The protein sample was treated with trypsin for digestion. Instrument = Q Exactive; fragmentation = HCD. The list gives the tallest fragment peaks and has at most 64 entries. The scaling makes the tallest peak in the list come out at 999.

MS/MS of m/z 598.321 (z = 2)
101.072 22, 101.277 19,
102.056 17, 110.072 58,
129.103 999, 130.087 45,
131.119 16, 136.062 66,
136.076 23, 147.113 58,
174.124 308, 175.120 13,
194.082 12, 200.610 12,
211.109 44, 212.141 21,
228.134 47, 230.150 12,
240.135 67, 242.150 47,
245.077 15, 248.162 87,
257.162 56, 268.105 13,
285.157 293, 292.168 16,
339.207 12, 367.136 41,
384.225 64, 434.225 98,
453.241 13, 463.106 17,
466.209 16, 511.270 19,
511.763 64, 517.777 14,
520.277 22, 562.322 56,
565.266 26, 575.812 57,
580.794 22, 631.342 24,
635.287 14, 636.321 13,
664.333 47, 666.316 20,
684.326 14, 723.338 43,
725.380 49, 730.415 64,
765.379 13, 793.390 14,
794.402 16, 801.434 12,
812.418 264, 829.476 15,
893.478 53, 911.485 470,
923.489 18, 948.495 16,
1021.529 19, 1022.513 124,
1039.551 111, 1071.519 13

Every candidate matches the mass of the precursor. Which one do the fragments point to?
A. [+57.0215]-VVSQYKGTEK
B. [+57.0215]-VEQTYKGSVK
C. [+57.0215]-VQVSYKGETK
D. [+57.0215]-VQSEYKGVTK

C; [+57.0215]-VQVSYKGETK.

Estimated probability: 85%
Ion assignments:
| m/z | ion |
|---|---|
| 147.113 | y1 |
| 248.162 | y2 |
| 434.225 | y4 |
| 562.322 | y5 |
| 725.380 | y6 |
| 812.418 | y7 |
| 911.485 | y8 |
| 1039.551 | y9 |
| 520.277 | y9^2 |
| 285.157 | b2 |
| 384.225 | b3 |
| 130.087 | y1-17 |
| 230.150 | y2-18 |
| 794.402 | y7-18 |
| 893.478 | y8-18 |
| 1021.529 | y9-18 |
| 1022.513 | y9-17 |
| 511.270 | y9-18^2 |
| 511.763 | y9-17^2 |
| 801.434 | b7-18 |
| 129.103 | a1 |
| 257.162 | a2 |
| 228.134 | internal QV |
| 292.168 | internal YK |
| 101.072 | immonium Q |
| 102.056 | immonium E |
| 136.076 | immonium Y |